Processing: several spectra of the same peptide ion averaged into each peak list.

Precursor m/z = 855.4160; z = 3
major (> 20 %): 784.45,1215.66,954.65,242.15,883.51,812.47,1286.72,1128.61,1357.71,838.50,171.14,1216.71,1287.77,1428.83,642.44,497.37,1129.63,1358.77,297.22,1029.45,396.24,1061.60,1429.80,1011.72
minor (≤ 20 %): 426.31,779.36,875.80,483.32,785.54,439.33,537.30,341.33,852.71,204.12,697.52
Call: VAAATTAAASSSFAAASSSAVAADSGAHR
Est. probability: 90%
Chemical formula: C105H170N34O41
Share of listed intensity explained: 76%
Fragment annotation: [(171.14, "b2"), (242.15, "b3"), (396.24, "b5-H2O"), (497.37, "b6-H2O"), (642.44, "y6"), (779.36, "y17-H2O++"), (784.45, "y8"), (785.54, "y8 iso1"), (875.80, "y19++"), (883.51, "y9"), (954.65, "y10 or y21++"), (1128.61, "y12"), (1129.63, "y12 iso1"), (1215.66, "y13"), (1216.71, "y13 iso1"), (1286.72, "y14"), (1287.77, "y14 iso1"), (1357.71, "y15"), (1358.77, "y15 iso1"), (1428.83, "y16"), (1429.80, "y16 iso1")]

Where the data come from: The material is from Zea mays. Peptides were fragmented with HCD. Fragment tolerance: 0.5 m/z.